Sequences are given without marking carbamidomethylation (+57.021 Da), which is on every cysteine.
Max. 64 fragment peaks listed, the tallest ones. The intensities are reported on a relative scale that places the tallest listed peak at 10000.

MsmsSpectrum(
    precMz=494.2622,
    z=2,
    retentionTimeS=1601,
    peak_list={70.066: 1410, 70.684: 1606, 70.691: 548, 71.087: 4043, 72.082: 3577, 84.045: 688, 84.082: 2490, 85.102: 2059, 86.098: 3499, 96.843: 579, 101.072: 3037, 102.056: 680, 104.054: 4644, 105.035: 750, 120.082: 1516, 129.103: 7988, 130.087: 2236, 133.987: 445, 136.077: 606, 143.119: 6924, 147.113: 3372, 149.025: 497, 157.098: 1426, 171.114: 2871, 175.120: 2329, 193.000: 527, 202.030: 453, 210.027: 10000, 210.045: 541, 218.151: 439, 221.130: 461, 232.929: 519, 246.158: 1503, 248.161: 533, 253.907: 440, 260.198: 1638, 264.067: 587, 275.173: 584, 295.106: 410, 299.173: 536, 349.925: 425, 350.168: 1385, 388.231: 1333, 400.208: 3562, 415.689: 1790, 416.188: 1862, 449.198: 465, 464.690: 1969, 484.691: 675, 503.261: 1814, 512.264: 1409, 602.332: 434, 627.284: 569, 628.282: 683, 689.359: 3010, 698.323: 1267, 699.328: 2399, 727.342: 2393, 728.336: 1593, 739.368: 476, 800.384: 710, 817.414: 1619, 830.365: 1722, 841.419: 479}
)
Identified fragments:
- imm. V, 72.08
- imm. Q-NH3, 84.05
- imm. Q, 101.07
- a2, 143.12
- b2, 171.11
- y1, 175.12
- y2, 246.16
- b3, 299.17
- y4, 388.23
- y8-H2O²⁺, 400.21
- y5, 503.26
- y6, 602.33
- y7, 689.36
- y8-NH3, 800.38
- y8, 817.41
Top candidate: AVQSVDAAAR - 0.90
PTMs: none
Theoretical neutral mass: 986.5145 Da
Precursor error: -4.7 ppm
Bonds covered: 7 of 9
Measured neutral mass: 986.510 Da
Order taken from the database: A1-V2

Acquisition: Digestion protease: trypsin. Instrument used: Q Exactive.